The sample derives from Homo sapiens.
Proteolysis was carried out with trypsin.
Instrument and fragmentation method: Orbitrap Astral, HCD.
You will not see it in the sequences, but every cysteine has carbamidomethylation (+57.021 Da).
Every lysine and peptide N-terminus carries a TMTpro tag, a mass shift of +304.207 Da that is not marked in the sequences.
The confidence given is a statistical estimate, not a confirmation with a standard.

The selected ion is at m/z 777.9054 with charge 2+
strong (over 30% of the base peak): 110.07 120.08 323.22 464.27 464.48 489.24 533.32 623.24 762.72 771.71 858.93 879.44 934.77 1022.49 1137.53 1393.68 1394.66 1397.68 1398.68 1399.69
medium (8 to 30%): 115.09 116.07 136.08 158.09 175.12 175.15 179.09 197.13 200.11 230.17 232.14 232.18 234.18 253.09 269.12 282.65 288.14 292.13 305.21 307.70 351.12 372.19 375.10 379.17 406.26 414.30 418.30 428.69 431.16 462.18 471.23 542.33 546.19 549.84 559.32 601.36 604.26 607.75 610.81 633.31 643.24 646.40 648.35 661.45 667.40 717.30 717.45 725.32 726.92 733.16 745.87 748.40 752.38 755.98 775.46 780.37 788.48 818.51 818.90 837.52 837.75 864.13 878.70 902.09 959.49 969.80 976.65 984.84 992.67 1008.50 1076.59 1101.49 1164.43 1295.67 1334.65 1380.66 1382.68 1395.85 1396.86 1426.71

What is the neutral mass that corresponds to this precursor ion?
The neutral mass is 1553.796 Da, from (m/z − 1.00728) × 2.

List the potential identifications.
1. LDLAAYDQEGR | 0.99

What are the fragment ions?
{"imm Y": 136.08, "y1-NH3": 158.09, "y1": 175.12, "y2": 232.14, "cleaved tag": 305.21, "b1": 418.30, "y4-H2O": 471.23, "y4": 489.24, "b2": 533.32, "y5": 604.26, "b3": 646.40, "b4": 717.45, "b5": 788.48, "y9": 1022.49, "y10": 1137.53}